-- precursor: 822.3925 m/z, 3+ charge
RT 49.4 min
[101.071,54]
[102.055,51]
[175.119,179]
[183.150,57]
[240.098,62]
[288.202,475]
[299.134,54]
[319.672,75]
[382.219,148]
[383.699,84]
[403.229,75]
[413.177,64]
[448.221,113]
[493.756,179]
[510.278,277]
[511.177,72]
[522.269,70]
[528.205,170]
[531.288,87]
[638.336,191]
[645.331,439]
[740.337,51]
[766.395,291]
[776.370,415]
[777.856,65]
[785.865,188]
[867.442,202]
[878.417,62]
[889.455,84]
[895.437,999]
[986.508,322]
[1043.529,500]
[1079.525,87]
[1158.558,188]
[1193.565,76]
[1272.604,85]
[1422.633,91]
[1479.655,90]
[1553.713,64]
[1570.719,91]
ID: RGPAQQQEPSNNDGPLMNQDIR
P(correct): 0.99
Competing matches: none close
Modified residues: none | Elemental formula: C99H161N35O37S | Monoisotopic mass: 2464.1513 Da | Intensity explained: 96% | Bonds covered: 17 of 21 | From protein: Translation initiation factor IF-3 (AXG93_3857s1270, A0A176W3B0) | Order not fixed by the main ion series: R1-A4, P9-S10
Marked peaks: 175.119 y1 | 288.202 y2 | 403.229 y3 | 531.288 y4 | 645.331 y5 | 776.370 y6 | 889.455 y7 | 986.508 y8 | 493.756 y8(2+) | 1043.529 y9 | 522.269 y9(2+) | 1158.558 y10 | 1272.604 y11 | 1570.719 y14 | 785.865 y14(2+) | 382.219 b4 | 510.278 b5 | 638.336 b6 | 319.672 b6(2+) | 766.395 b7 | 383.699 b7(2+) | 895.437 b8 | 448.221 b8(2+) | 1079.525 b10 | 1193.565 b11 | 1422.633 b13 | 1479.655 b14 | 740.337 b14(2+) | 1553.713 y14-17 | 878.417 b8-17 | 867.442 a8 | 299.134 int. PSN | 413.177 int. PSNN | 528.205 int. PSNND | 101.071 Imm-Q | 102.055 Imm-E

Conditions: The biological source of the sample is Marchantia polymorpha. The sample: run type: fraction series; material: thallus with rhizoids; pooled conditions: Tak-1, Tak-2, Mpfer-1, Mpmri-1; extract: strong cation exchange fractionation; fraction: SCX fraction 8. The proteins had been digested by trypsin. Mass spectrometer Q Exactive Plus, fragmentation HCD.